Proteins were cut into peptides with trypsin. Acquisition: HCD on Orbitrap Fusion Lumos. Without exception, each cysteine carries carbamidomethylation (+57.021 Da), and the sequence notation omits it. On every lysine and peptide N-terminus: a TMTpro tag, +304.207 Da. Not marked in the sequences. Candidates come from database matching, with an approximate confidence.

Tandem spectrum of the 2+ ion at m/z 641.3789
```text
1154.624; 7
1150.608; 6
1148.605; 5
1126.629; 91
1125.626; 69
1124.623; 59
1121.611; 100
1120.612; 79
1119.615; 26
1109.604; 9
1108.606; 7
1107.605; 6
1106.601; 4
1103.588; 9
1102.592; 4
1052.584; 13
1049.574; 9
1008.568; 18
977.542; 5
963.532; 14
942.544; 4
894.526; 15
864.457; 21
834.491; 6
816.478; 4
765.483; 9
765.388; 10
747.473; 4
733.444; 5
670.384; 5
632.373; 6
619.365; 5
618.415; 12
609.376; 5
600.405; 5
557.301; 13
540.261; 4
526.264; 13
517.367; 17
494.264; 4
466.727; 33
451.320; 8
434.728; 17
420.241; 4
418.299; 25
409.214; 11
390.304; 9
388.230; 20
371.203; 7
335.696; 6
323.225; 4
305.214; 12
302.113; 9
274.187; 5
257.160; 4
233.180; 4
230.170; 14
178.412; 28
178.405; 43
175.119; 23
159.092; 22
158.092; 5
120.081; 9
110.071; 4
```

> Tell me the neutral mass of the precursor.
1280.743 Da, where the mass equals 2 times (m/z − 1.00728).

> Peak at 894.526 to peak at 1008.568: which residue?
They sit 114.042 apart, and that matches asparagine (N) (residue mass 114.043).

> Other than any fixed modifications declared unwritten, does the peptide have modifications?
No, none.

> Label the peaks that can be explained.
y1 +R 175.119; y2 +V 274.187; y3 +N 388.230; y6 +TFE 765.388; y7 +V 864.457; b1 +L 418.299; b2 +V 517.367; b3 +T 618.415; b4 +F 765.483; b5 +E 894.526; b6 +N 1008.568; y1-NH3 158.092; y2-NH3 257.160; y3-NH3 371.203; b3-H2O 600.405; b4-H2O 747.473; a1 390.304; p-H2O++ 632.373; immonium F 120.081; cleaved tag 305.214

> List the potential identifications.
#1 LVTFENVR, 99%

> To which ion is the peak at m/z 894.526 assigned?
You are looking at b5 at m/z 894.526, which corresponds to the first 5 residues (LVTFE), charge 1+.

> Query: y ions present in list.
y1, y2, y3, y6 and y7.

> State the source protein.
Protein transport protein Sec31A (SEC31A, O94979), residues 404 to 411.